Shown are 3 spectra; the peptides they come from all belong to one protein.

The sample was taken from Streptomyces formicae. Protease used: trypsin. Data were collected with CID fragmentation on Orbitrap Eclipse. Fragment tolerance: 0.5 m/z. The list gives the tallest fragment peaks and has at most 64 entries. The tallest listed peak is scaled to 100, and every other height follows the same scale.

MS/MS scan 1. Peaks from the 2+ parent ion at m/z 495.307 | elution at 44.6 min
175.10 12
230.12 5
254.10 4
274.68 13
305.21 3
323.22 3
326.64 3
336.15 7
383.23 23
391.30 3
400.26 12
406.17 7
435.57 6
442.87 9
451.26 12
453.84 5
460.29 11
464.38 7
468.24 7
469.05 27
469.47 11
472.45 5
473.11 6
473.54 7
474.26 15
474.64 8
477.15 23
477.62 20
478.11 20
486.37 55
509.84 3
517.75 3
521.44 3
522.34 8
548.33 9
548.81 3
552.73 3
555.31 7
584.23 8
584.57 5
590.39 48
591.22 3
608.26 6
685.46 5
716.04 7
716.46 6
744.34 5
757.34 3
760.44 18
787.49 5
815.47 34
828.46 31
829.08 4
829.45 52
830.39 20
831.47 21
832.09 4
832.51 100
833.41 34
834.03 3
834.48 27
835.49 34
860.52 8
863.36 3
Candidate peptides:
1. [TMTpro]-TALPGAR (confidence 90%)
What each peak is: 175.10 y1 | 383.23 y4-NH3 | 400.26 y4 | 406.17 b1 | 460.29 b2-NH3 | 477.15 b2 | 486.37 parent-H2O++ | 590.39 b3 | 591.22 b3 M+1 | 716.46 a5 | 787.49 a6 | 815.47 b6

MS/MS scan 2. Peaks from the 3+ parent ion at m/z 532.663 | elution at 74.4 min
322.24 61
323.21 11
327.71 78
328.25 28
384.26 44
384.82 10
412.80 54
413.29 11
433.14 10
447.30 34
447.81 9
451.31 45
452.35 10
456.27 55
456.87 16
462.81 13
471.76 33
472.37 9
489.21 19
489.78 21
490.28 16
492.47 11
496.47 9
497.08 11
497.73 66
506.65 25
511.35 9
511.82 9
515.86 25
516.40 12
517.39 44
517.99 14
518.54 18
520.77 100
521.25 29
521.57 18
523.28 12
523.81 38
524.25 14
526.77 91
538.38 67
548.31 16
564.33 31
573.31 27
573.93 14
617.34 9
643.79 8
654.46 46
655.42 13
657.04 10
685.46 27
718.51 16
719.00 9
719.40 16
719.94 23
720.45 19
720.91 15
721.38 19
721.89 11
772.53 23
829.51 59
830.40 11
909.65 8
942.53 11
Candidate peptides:
1. [TMTpro]-VLHLGSFSK[TMTpro] (confidence 99%)
What each peak is: 327.71 b3++ | 384.26 b4++ | 412.80 b5++ | 451.31 y1 | 452.35 y1 M+1 | 456.27 b6++ | 471.76 y6++ | 517.39 b2 | 526.77 parent-H2O+++ | 538.38 y2 | 573.31 b8++ | 654.46 b3 | 655.42 b3 M+1 | 685.46 y3 | 772.53 y4 | 829.51 y5 | 830.40 y5 M+1 | 942.53 y6

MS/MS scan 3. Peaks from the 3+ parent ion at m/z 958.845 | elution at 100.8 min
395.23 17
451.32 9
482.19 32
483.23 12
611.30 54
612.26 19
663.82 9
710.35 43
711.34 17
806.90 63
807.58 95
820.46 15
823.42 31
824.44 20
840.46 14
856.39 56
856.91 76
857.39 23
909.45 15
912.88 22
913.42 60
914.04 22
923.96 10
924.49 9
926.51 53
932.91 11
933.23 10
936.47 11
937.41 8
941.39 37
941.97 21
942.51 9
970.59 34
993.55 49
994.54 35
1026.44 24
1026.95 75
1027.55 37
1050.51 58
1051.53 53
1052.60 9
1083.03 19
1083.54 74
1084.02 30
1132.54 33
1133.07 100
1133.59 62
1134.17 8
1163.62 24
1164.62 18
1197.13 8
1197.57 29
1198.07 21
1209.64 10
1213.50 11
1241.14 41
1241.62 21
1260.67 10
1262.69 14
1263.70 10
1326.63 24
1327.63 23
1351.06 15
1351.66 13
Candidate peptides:
1. [TMTpro]-SM[Oxidation]TTVNTSAISQAVIGGLLVESGYR (confidence 99%)
What each peak is: 395.23 y3 | 482.19 y4 | 483.23 y4 M+1 | 611.30 y5 | 612.26 y5 M+1 | 710.35 y6 | 711.34 y6 M+1 | 806.90 b13++ | 823.42 y7 | 824.44 y7 M+1 | 840.46 b5 | 856.91 b14++ | 913.42 b15++ | 936.47 y8 | 941.39 b16++ | 993.55 y9 | 994.54 y9 M+1 | 1026.95 b18++ | 1050.51 y10 | 1083.54 b19++ | 1133.07 b20++ | 1163.62 y11 | 1164.62 y11 M+1 | 1197.13 b21++ | 1213.50 b9 | 1241.14 b22++ | 1262.69 y12 | 1263.70 y12 M+1 | 1326.63 b10 | 1327.63 b10 M+1

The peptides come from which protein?
Putative aminotransferase (KY5_6710c, A0A291QJI4).

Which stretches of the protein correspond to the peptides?
VLHLGSFSK (259-267), TALPGAR (268-274), SMTTVNTSAISQAVIGGLLVESGYR (303-327).

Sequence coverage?
41 of 447 amino acid residues (9%).